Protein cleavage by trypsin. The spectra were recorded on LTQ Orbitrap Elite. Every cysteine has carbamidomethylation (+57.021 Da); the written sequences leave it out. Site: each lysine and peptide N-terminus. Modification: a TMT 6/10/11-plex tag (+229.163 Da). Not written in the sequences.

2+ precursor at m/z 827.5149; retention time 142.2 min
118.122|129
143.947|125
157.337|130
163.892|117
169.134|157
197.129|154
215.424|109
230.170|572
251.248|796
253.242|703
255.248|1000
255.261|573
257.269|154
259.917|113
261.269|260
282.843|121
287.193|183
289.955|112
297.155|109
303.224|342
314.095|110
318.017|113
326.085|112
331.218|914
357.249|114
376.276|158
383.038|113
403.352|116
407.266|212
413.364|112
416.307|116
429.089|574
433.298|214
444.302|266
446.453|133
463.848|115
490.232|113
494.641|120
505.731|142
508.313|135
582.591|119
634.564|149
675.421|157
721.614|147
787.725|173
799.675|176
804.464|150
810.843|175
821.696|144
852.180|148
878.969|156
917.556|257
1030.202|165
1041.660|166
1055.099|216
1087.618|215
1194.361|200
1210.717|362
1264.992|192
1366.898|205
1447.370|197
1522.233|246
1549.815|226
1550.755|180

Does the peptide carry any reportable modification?
No reportable modification.

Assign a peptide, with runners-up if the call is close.
* TLPPVLELEGK	99%

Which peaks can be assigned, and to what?
cleaved tag 230.170; a1 303.224; b1 331.218; y1 376.276; int LPPV 407.266; a2 416.307; y2 433.298; b2 444.302; y4 675.421; y5 804.464; y6 917.556; y9 1210.717